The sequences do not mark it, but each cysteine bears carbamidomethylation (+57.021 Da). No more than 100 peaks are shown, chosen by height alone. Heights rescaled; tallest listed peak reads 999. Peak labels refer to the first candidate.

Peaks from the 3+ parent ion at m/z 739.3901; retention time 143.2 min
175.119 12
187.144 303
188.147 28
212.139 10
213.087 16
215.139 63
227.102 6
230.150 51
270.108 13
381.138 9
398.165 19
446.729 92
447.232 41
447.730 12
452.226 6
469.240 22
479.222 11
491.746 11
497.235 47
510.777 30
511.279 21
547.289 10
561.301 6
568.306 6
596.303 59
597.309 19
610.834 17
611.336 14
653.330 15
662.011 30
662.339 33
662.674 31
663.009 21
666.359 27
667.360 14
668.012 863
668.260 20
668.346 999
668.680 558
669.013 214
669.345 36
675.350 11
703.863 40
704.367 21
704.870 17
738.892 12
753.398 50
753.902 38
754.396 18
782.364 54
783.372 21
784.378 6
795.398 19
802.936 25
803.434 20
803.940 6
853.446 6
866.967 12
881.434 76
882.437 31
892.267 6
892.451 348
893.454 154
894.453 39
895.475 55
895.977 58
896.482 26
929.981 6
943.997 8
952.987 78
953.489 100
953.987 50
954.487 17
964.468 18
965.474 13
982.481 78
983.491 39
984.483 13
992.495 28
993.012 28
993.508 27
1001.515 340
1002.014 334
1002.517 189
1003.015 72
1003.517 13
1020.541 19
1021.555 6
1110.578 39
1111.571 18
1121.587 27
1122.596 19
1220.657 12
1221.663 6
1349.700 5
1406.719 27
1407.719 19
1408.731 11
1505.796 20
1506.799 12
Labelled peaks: 668.346: y18³⁺ isotope; 668.012: y18³⁺; 668.680: y18³⁺ 2nd isotope; 892.451: y7; 1001.515: y18²⁺; 1002.014: y18²⁺ isotope; 187.144: a2; 669.013: y18³⁺ 3rd isotope; 1002.517: y18²⁺ 2nd isotope; 893.454: y7 isotope; 953.489: y17²⁺ isotope; 446.729: y7²⁺; 952.987: y17²⁺; 1003.015: y18²⁺ 3rd isotope; 215.139: b2; 596.303: int PN(+0.98)GQVV; 895.977: y16²⁺ isotope; 895.475: y16²⁺; 230.150: int TK; 753.398: y13²⁺; 953.987: y17²⁺ 2nd isotope; 497.235: int PN(+0.98)GQV; 447.232: y7²⁺ isotope; 703.863: y12²⁺; 894.453: y7 2nd isotope; 753.902: y13²⁺ isotope; 510.777: y8²⁺; 993.012: y18-NH3²⁺; 188.147: a2 isotope; 666.359: y5; 1121.587: y9; 1406.719: y12; 993.508: y18-NH3²⁺ isotope; 896.482: y16²⁺ 2nd isotope; 802.936: y14²⁺; 704.367: y12²⁺ isotope; 511.279: y8²⁺ isotope; 1505.796: y13; 803.434: y14²⁺ isotope; 795.398: y6; 1407.719: y12 isotope; 398.165: int PN(+0.98)GQ; 1020.541: y8; 597.309: int PN(+0.98)GQVV isotope; 1122.596: y9 isotope; 610.834: y10²⁺; 954.487: y17²⁺ 3rd isotope; 704.870: y12²⁺ 2nd isotope; 213.087: int PN(+0.98); 611.336: y10²⁺ isotope; 667.360: y5 isotope; 270.108: int PN(+0.98)G; 175.119: y1; 866.967: y15²⁺; 1506.799: y13 isotope; 447.730: y7²⁺ 2nd isotope; 1220.657: y10; 1408.731: y12 2nd isotope; 675.350: y11²⁺; 212.139: int TK-H2O; 561.301: y9²⁺; 452.226: y3; 227.102: int PE; 803.940: y14²⁺ 2nd isotope; 1221.663: y10 isotope; 1349.700: y11
Best candidate: TLPN(+0.98)GQVVGEVTKPETINYR (99%)
Calculated monoisotopic mass: 2215.1485 Da; Precursor error: +0.0 ppm; Residues whose order the peaks leave open: T1-L2, T16-I17, N18-Y19

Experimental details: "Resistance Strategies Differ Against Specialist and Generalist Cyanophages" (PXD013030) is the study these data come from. Experimental condition: organism: Synechococcus; treatment: uninfected. Peptides were produced with trypsin as the protease. Spectra from Q Exactive, fragmentation method HCD.